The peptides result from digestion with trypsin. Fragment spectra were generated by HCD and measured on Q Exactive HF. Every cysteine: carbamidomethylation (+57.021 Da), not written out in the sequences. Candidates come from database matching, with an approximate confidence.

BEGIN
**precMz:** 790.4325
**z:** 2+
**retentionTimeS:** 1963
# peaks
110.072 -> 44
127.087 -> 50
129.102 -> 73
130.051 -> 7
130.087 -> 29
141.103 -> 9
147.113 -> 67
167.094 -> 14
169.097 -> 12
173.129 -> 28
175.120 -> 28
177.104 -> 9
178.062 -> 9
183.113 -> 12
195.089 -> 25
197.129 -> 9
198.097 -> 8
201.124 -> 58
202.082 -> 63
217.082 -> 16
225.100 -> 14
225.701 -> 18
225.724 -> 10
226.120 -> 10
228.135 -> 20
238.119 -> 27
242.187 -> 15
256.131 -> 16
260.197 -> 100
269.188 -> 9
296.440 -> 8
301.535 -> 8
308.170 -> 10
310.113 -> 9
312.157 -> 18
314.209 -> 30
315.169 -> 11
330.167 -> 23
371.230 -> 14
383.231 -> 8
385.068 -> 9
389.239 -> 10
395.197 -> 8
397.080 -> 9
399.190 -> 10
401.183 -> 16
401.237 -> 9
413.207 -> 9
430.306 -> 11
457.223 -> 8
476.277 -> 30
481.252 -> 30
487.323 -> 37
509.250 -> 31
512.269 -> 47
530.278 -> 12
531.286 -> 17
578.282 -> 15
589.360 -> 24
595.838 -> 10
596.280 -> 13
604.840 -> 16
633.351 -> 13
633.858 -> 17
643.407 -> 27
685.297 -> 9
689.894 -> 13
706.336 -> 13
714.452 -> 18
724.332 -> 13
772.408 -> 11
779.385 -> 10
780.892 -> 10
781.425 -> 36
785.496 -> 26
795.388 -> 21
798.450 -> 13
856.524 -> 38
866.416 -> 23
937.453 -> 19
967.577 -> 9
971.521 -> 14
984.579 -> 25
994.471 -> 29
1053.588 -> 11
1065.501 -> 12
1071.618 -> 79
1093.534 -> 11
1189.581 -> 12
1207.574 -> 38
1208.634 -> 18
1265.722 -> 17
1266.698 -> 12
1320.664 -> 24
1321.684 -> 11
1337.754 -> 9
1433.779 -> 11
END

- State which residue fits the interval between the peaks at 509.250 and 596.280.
  The peaks are 87.030 apart, matching serine (S) with residue mass 87.032.

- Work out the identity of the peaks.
  - 260.197: y2+
- 1071.618: y12+
- 129.102: y1-H2O+
- 147.113: y1+
- 202.082: b2+
- 110.072: immonium H
- 1207.574: b14+
- 856.524: y10+
- 487.323: y5+
- 781.425: prec-H2O++
- 509.250: b5+
- 481.252: a5+
- 130.087: y1-NH3+
- 994.471: b11+
- 643.407: y7+
- 785.496: y9+
- 195.089: internal GH
- 984.579: y11+
- 1320.664: b15+
- 866.416: b9+
- 228.135: internal NI
- 937.453: b10+
- 714.452: y8+
- 633.858: y14++ 13C
- 604.840: y13++
- 242.187: y2-H2O+
- 225.100: internal HS
- 167.094: internal GH-CO
- 596.280: b6+
- 689.894: y15++
- 724.332: b7+
- 633.351: y14++
- 706.336: b7-H2O+
- 1189.581: b14-H2O+
- 1093.534: b12+
- 315.169: b3+
- 430.306: y4+
- 308.170: internal IGH
- 595.838: y13-H2O++

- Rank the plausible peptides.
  {"SNIGHSQAAAGVGGIIK": 0.99}

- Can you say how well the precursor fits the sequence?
  The m/z calculates to 790.4312, so the error is +1.7 ppm.

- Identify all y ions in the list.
  y1, y2, y4, y5, y7, y8, y9, y10, y11, y12, y13, y14 and y15.